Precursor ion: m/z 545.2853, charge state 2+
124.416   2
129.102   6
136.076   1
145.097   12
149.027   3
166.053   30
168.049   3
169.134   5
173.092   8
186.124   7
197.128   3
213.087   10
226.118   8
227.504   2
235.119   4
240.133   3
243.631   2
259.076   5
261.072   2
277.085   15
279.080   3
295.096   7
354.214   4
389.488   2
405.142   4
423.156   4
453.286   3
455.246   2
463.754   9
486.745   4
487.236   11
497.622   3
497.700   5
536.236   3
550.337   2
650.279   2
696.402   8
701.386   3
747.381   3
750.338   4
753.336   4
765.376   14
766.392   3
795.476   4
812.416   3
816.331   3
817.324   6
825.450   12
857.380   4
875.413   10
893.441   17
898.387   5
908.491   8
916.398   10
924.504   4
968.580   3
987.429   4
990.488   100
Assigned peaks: 166.053 [y1 +M(ox)]; 295.096 [y2 +E]; 423.156 [y3 +Q]; 536.236 [y4 +I]; 765.376 [y6 +KT]; 893.441 [y7 +Q]; 990.488 [y8 +P]; 197.128 [b2 +VP]; 453.286 [b4 +QK]; 795.476 [b7 +TIQ]; 924.504 [b8 +E]; 277.085 [y2-H2O]; 405.142 [y3-H2O]; 701.386 [y6-CH4SO]; 747.381 [y6-H2O]; 875.413 [y7-H2O]; 486.745 [y8-H2O²⁺]; 487.236 [y8-NH3²⁺]; 169.134 [a2]; 226.118 [int PQ]; 354.214 [int PQK]; 696.402 [int PQKTIQ]
Suggested sequence: VPQKTIQEM(ox)
Certainty: confident
Competing matches: none found
Elemental formula: C46H80N12O16S; Calculated monoisotopic mass: 1088.5536 Da; Intensity explained: 61%; Cleavages seen: 8 of 8; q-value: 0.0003; Protein match: Alpha-actinin-4 (ACTN4, O43707); Location: 320-328; Protein's organism: Homo sapiens; Measured neutral mass: 1088.556 Da; Residues the ladder does not order: none

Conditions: The sample was obtained from Homo sapiens. The sample: strain: C1R.B*35:01; material: B-lymphoblastoid cells; genotype: transfected with HLA-B*35:01; treatment: uninfected; extract: HLA class I peptides immunopurified with W6/32 antibody; fraction: pool 1. Was there a digestion step? No, the peptides were measured without protease treatment. MS instrument: Q Exactive.